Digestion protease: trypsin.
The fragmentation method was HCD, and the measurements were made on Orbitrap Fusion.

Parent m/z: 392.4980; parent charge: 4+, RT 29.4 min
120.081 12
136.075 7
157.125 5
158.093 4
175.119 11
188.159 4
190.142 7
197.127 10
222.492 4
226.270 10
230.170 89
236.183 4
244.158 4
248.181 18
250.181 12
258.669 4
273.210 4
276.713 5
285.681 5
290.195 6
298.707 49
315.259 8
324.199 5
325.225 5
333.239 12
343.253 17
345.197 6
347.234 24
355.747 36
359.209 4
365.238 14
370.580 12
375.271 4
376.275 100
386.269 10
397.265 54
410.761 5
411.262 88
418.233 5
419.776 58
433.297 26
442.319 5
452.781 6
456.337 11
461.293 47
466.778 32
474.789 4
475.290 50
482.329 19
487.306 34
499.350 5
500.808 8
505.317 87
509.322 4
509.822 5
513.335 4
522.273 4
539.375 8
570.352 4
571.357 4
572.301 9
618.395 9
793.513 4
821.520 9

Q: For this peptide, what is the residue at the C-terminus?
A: It is lysine (K).

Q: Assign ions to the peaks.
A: y1 = 376.275, y2 = 505.317, y3 = 618.395, b1 = 386.269, b2 = 499.350, b2^2 = 250.181, b3^2 = 298.707, b4^2 = 347.234, b5 = 821.520, b5^2 = 411.262, b6^2 = 475.290, y2-H2O = 487.306, y2-H2O^2 = 244.158, b2-NH3 = 482.329, b3-NH3^2 = 290.195, b6-NH3^2 = 466.778, intact tag = 230.170

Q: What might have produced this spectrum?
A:
1. [+229.1629]-RLPPQQIEK[+229.1629]: 99%